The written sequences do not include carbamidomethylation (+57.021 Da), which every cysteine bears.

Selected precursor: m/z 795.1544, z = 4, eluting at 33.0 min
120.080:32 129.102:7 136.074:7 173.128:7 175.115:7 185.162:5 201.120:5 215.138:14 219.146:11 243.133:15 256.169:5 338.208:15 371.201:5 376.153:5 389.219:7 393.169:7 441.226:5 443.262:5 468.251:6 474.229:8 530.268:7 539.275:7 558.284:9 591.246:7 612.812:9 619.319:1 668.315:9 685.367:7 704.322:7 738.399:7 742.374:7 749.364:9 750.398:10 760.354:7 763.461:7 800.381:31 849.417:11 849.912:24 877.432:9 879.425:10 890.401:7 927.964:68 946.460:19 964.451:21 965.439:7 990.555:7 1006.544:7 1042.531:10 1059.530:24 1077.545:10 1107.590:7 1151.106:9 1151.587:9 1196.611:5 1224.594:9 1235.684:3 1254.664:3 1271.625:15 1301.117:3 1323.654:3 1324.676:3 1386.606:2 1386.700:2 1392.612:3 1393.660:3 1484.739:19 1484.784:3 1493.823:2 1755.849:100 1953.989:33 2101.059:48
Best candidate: ELLETYQSIFVVGVDNVSSQQMHEIRR - highly likely
Formula: C138H221N39O45S
Monoisotopic mass: 3176.5924 Da
Matched intensity: 66%
Backbone bonds with an ion: 12 of 26
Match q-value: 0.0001
Precursor neutral mass: 3176.588 Da
Stretches of unproven order: E1-L2, L3-Y6, N16-V17, S18-R27
Matched peaks: 120.080 is immonium F, 136.074 is immonium Y, 215.138 is a2, 243.133 is b2, 338.208 is b3-H2O, 749.364 is b6, 800.381 is y13^2, 849.912 is y14^2, 877.432 is b7, 927.964 is y16^2, 946.460 is b8-H2O, 964.451 is b8, 1042.531 is y18-NH3^2, 1059.530 is b9-H2O, 1077.545 is b9, 1107.590 is y19^2, 1151.106 is y20^2, 1196.611 is a10, 1224.594 is b10, 1271.625 is y10, 1484.739 is y12, 1755.849 is y15, 1953.989 is y17, 2101.059 is y18

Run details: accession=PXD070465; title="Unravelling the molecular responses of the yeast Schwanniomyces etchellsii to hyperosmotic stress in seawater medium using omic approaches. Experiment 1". Recorded for this sample: organism: Schwanniomyces etchellsii; strain: CECT 11406; material: yeast cells. For digestion, trypsin was used. Tandem mass spectra were obtained on TripleTOF 6600+.